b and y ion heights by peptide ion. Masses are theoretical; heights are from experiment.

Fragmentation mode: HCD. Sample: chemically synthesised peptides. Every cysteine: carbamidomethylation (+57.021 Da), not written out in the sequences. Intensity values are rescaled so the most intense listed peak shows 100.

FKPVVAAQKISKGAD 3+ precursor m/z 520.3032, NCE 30
• [134.045,1%] y_1
• [276.171,21%] b_2
• [390.198,2%] y_4
• [477.230,4%] y_5
• [494.775,2%] y_10++
• [544.309,10%] y_11++
• [590.314,4%] y_6
• [593.843,3%] y_12++
• [642.370,100%] y_13++
• [718.409,3%] y_7
• [846.468,1%] y_8
• [917.505,2%] y_9
• [988.542,4%] y_10
• [1087.611,3%] y_11

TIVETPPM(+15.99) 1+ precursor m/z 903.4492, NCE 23
• [263.106,1%] y_2
• [360.159,100%] y_3
• [461.206,13%] y_4
• [544.298,4%] b_5
• [590.249,2%] y_5
• [641.350,3%] b_6
• [689.317,2%] y_6

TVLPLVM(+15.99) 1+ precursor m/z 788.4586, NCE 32
• [166.053,16%] y_1
• [201.123,17%] b_2
• [265.122,41%] y_2
• [411.260,16%] b_4
• [475.258,100%] y_4
• [524.344,5%] b_5
• [588.343,14%] y_5

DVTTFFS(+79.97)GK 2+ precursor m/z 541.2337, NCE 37
• [147.113,69%] y_1
• [204.134,22%] y_2
• [215.103,100%] b_2
• [316.150,15%] b_3
• [371.133,16%] y_3
• [518.201,11%] y_4
• [665.269,16%] y_5
• [867.365,21%] y_7

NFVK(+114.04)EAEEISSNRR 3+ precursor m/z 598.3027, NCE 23
• [262.119,19%] b_2
• [361.187,11%] b_3
• [366.709,2%] y_6++
• [431.230,4%] y_7++
• [495.752,3%] y_8++
• [531.270,8%] y_9++
• [595.792,33%] y_10++
• [603.325,3%] b_4
• [716.861,72%] y_11++
• [732.367,1%] b_5
• [766.395,100%] y_12++
• [839.929,11%] y_13++

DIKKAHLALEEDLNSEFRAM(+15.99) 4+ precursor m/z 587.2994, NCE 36
• [166.053,50%] y_1
• [229.118,19%] b_2
• [237.090,11%] y_2
• [270.634,3%] y_4++
• [347.206,4%] b_6++
• [357.213,5%] b_3
• [378.671,3%] y_6++
• [393.191,17%] y_3
• [403.748,8%] b_7++
• [439.266,19%] b_8++
• [455.245,2%] b_12+++
• [485.308,2%] b_4
• [495.808,23%] b_9++
• [540.260,91%] y_4
• [559.965,2%] b_15+++
• [560.330,33%] b_10++
• [624.851,36%] b_11++
• [669.302,23%] y_5
• [682.364,100%] b_12++
• [738.906,17%] b_13++
• [756.334,32%] y_6
• [795.928,5%] b_14++
• [839.444,3%] b_15++
• [870.377,12%] y_7
• [877.525,6%] b_8
• [990.609,2%] b_9

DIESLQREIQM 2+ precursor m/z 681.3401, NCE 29
• [150.058,22%] y_1
• [229.118,57%] b_2
• [278.117,42%] y_2
• [358.161,26%] b_3
• [391.201,5%] y_3
• [421.722,6%] b_7++
• [445.193,14%] b_4
• [486.243,20%] b_8++
• [542.785,3%] b_9++
• [558.277,4%] b_5
• [567.285,4%] y_9++
• [606.815,3%] b_10++
• [676.345,26%] y_5
• [686.336,2%] b_6
• [804.403,42%] y_6
• [842.437,12%] b_7
• [917.487,19%] y_7
• [971.479,47%] b_8
• [1004.519,46%] y_8
• [1084.563,100%] b_9
• [1133.562,36%] y_9
• [1212.622,15%] b_10

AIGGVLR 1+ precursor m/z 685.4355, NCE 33
• [175.119,100%] y_1
• [185.128,8%] b_2
• [242.150,4%] b_3
• [288.203,9%] y_2
• [299.171,31%] b_4
• [387.271,5%] y_3
• [398.240,47%] b_5
• [501.314,7%] y_5
• [511.324,9%] b_6

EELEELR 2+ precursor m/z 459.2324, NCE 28
• [175.119,55%] y_1
• [259.092,38%] b_2
• [288.203,55%] y_2
• [330.190,36%] y_5++
• [417.246,61%] y_3
• [546.288,100%] y_4
• [659.372,77%] y_5

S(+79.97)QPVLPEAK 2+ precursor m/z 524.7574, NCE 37
• [147.113,10%] y_1
• [218.150,36%] y_2
• [296.064,2%] b_2
• [347.193,4%] y_3
• [377.229,25%] y_7++
• [444.245,100%] y_4
• [557.329,36%] y_5
• [656.398,15%] y_6
• [753.451,56%] y_7